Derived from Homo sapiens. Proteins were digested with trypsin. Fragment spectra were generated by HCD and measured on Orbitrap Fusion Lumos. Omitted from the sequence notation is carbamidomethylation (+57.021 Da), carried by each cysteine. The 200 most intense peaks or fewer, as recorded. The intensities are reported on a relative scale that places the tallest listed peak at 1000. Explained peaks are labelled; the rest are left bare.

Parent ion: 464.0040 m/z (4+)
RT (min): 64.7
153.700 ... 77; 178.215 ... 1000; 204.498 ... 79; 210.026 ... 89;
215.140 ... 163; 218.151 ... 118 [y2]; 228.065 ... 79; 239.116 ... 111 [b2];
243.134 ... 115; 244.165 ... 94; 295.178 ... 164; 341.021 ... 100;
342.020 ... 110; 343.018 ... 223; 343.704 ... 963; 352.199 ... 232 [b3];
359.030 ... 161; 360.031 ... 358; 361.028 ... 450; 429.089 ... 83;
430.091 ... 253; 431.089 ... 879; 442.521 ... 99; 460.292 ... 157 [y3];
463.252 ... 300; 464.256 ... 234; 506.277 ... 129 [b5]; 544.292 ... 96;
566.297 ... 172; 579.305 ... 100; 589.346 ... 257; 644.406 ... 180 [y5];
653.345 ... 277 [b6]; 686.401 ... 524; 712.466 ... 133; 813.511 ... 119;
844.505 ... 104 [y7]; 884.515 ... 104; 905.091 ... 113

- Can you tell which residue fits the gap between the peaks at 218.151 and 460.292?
  Gap of 242.141 observed, consistent with residue mass 242.138 for lysine (K) with a diglycine remnant of ubiquitin.

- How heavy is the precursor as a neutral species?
  1851.987 Da, i.e. (m/z − 1.00728) × 4.

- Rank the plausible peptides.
  THLPGFVEQAEALK[GG]AK
ID confidence: firm, 98%